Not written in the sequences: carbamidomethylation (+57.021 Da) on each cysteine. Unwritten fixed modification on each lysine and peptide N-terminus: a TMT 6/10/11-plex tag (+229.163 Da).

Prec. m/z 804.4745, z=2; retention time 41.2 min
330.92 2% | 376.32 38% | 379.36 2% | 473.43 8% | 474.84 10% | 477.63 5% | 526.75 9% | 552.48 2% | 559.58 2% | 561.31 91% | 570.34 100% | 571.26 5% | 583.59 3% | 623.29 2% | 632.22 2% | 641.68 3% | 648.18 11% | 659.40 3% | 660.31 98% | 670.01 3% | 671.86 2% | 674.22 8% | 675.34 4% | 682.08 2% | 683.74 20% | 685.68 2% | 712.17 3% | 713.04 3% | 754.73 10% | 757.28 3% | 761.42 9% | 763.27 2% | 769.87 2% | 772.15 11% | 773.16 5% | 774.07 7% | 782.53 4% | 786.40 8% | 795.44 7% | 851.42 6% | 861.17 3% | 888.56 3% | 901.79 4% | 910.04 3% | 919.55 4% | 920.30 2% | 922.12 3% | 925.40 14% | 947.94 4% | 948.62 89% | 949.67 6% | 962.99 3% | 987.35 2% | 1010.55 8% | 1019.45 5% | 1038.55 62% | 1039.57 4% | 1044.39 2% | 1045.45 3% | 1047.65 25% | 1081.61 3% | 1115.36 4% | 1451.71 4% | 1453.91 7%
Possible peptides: {"SEDVPPALPPK": 0.99}
Modified residues: only the fixed ones
Calculated mass: 1606.9336 Da
Error: +0.5 ppm
Bonds covered: 7 of 10
Measured neutral mass: 1606.934 Da
Peak annotations: 376.32 -> y1+, 473.43 -> y2+, 570.34 -> y3+, 948.62 -> y7+, 474.84 -> y7++, 1047.65 -> y8+, 561.31 -> b3+, 660.31 -> b4+, 757.28 -> b5+, 925.40 -> b7+, 1038.55 -> b8+, 1010.55 -> a8+, 795.44 -> prec-H2O++, 571.26 -> y3+ iso1, 949.67 -> y7+ iso1, 1039.57 -> b8+ iso1

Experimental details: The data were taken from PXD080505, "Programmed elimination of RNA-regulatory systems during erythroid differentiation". The study's record names Homo sapiens and Mus musculus. Conditions of this sample: material: sorted blood reticulocytes; method: TMT multiplexed, SPS-MS3 with FAIMS; fraction: BPRP fraction 12. Proteolytic enzyme: trypsin. The data were collected using CID fragmentation. Expect fragment mass errors of up to 0.5 m/z.